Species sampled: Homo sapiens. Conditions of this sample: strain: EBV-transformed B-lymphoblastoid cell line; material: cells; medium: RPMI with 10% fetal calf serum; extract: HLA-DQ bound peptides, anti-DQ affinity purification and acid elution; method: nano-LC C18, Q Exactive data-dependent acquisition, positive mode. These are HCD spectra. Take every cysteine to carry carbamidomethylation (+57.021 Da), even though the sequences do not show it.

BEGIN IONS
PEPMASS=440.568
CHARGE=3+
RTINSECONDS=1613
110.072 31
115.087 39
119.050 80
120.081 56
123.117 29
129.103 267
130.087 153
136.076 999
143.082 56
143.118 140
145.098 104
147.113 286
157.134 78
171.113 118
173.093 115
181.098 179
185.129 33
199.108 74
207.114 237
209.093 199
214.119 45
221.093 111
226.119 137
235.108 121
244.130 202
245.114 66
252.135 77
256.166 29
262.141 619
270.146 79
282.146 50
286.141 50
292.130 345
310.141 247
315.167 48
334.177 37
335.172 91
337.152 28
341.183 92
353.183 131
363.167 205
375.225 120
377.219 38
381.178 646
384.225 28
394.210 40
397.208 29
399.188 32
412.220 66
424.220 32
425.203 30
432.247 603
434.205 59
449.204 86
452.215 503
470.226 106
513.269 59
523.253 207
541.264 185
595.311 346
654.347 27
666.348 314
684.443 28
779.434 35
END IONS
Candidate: EPTAAALAYGLDK (low) or EPTAAAIAYGLDK (low)
Measured neutral mass: 1318.682 Da
Assignments for the first candidate:
ion	m/z
imm(Y)	136.08
b4-H2O	381.18
y2	262.14
y4	432.25
b5-H2O	452.22
y5	595.31
int. AYG	292.13
y6	666.35
y1	147.11
y1-H2O	129.10
b3-H2O	310.14
int. AY-CO	207.11
b6-H2O	523.25
y2-H2O	244.13
b2-H2O	209.09
b6	541.26
y1-NH3	130.09
int. GL-CO	143.12
int. AY	235.11
y3	375.23
int. GL	171.11
int. TA	173.09
int. YG	221.09
b5	470.23
int. TA-CO	145.10
int. PTAA	341.18
int. YGLD	449.20
int. PTA	270.15
int. AL-CO	157.13
int. PTA-H2O	252.14
a2	199.11
int. PTAAA	412.22
y2-NH3	245.11
a6	513.27
int. AA	143.08
int. GLD	286.14
int. TAAA	315.17
int. AAA	214.12
int. AA-CO	115.09
int. YGL	334.18
y7	779.43
int. AL	185.13
b4	399.19
int. AAL	256.17
b7	654.35